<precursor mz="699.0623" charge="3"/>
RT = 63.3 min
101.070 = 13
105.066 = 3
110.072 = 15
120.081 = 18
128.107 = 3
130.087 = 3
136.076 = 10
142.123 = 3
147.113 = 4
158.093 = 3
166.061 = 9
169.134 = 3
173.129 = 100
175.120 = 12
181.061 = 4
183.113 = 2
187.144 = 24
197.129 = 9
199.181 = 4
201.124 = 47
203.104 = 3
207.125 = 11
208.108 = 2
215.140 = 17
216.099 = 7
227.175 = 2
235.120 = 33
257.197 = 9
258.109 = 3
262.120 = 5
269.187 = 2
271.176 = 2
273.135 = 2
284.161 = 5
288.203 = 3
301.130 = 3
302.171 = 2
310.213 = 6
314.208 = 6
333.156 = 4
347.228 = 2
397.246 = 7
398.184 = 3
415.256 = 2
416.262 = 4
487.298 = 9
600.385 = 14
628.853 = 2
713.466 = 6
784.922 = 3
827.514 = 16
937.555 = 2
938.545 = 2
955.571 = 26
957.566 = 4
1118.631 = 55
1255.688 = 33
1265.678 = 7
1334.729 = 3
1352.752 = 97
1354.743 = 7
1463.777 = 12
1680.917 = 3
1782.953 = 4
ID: SLLTLSQPHYQNILAQIR, probability 0.99
Modifications: none | Formula: C94H155N27O27 | Calculated monoisotopic mass: 2094.1586 Da | Mass error: +3.1 ppm | Cleavages seen: 14 of 17 | Protein match: DUF4760 domain-containing protein (FUT82_05135, A0AAE6M8E1) | Protein positions: 144-161 | Observed mass: 2094.165 Da
Assigned peaks: 175.120 y1; 288.203 y2; 416.262 y3; 487.298 y4; 600.385 y5; 713.466 y6; 827.514 y7; 955.571 y8; 1118.631 y9; 1255.688 y10; 1352.752 y11; 1680.917 y14; 201.124 b2; 314.208 b3; 415.256 b4; 158.093 y1-NH3; 271.176 y2-NH3; 938.545 y8-NH3; 1463.777 y12-NH3; 183.113 b2-H2O; 397.246 b4-H2O; 173.129 a2; 187.144 internal LT-CO; 197.129 internal LT-H2O; 199.181 internal LL-CO; 207.125 internal PH-CO; 215.140 internal LT; 216.099 internal SQ; 227.175 internal LL; 235.120 internal PH; 273.135 internal HY-CO; 284.161 internal TLS-H2O; 301.130 internal HY; 302.171 internal TLS; 398.184 internal PHY; 101.070 Imm-Q; 110.072 Imm-H; 136.076 Imm-Y

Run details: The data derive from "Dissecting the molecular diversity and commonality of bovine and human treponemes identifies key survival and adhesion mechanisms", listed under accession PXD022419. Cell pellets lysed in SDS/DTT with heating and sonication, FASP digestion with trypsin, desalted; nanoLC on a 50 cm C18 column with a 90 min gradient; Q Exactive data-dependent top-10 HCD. Recorded for this sample: material: cell pellet. The proteins underwent trypsin digestion. Mass spectrometer used: Q Exactive.